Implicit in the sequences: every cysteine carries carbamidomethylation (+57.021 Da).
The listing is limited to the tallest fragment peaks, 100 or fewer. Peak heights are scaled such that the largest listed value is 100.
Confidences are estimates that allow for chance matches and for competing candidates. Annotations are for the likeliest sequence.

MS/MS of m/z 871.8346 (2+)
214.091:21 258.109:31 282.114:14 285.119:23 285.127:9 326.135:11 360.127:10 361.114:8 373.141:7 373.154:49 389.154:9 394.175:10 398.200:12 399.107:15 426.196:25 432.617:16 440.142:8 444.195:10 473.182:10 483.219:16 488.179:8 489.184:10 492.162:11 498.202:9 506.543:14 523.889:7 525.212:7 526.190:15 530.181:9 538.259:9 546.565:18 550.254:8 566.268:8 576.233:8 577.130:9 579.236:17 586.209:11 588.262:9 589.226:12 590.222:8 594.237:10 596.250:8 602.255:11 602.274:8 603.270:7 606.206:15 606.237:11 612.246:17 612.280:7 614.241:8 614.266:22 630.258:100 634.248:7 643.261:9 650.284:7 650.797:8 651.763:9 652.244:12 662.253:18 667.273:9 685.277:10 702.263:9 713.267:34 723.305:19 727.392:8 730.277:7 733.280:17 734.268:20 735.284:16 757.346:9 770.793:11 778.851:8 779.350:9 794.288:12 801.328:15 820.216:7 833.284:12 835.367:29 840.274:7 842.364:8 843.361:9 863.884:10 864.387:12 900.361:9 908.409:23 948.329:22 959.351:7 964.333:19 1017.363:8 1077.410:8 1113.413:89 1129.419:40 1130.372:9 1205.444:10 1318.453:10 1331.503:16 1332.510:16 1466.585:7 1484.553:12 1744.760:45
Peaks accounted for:
ion	m/z
b3	258.109
internal-GGMD	361.114
internal-PAGM(ox)	373.154
a5	398.200
b5	426.196
b6	483.219
y5	526.190
a7	602.255
b7-H2O	612.246
b7	630.258
y10	959.351
y12	1113.413
b16	1331.503
b16 isotope	1332.510
Best candidate: DAAPAGM(ox)PGGMGGMGGMDF (80%); else DAAPAGMPGGM(ox)GGMGGMDF (5%); else another sequence or form (15%)
Protein match: Chaperonin GroEL (groEL, P0CB35) | Measured neutral mass: 1741.655 Da

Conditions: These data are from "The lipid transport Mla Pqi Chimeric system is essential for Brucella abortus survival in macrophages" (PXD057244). The sample under study is from Brucella abortus. Sample details: material: cell lysate; extract: Strep-tag affinity pull-down of MpcA (MagStrep XT beads). Proteins were cut into peptides with trypsin. Measurements were performed with timsTOF Pro as the instrument.